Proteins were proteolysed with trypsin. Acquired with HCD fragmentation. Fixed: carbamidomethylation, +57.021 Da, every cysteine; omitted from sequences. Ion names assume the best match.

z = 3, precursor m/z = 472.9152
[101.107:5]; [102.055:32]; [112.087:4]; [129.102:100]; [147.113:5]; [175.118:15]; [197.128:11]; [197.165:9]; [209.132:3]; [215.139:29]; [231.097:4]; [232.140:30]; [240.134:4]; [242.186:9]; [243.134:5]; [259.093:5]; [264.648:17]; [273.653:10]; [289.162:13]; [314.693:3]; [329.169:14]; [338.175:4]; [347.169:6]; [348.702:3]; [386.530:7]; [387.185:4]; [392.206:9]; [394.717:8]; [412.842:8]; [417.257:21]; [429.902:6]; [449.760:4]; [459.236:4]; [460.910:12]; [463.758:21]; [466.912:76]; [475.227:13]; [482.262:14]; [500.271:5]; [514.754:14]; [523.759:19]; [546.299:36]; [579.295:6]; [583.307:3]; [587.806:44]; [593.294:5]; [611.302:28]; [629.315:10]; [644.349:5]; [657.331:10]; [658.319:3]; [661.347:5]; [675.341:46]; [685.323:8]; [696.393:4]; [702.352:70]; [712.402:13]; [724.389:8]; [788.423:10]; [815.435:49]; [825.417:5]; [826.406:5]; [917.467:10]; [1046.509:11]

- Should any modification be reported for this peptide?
  None.

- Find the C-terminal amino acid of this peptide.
  Arginine, R.

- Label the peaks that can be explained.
  175.118: y1 +R, 289.162: y2 +N, 417.257: y3 +K, 209.132: y3^2+, 546.299: y4 +E, 273.653: y4^2+, 675.341: y5 +E, 338.175: y5^2+, 788.423: y6 +I, 394.717: y6^2+, 917.467: y7 +E, 459.236: y7^2+, 1046.509: y8 +E, 523.759: y8^2+, 587.806: y9^2+ +K, 392.206: y9^3+, 644.349: y10^2+ +L, 429.902: y10^3+, 243.134: b2 +EL, 500.271: b4 +KE, 629.315: b5 +E, 264.648: y4-H2O^2+, 657.331: y5-H2O, 658.319: y5-NH3, 329.169: y5-H2O^2+, 514.754: y8-H2O^2+, 579.295: y9-NH3^2+, 482.262: b4-H2O, 611.302: b5-H2O, 724.389: b6-H2O, 102.055: a1, 215.139: a2, 466.912: p-H2O^3+, 231.097: EE-CO internal, 242.186: LK internal, 259.093: EE internal, 387.185: KEE internal, 101.107: imm K, 112.087: imm R-NH3

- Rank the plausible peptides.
  ELKEEIEEKNR (confidence 99%)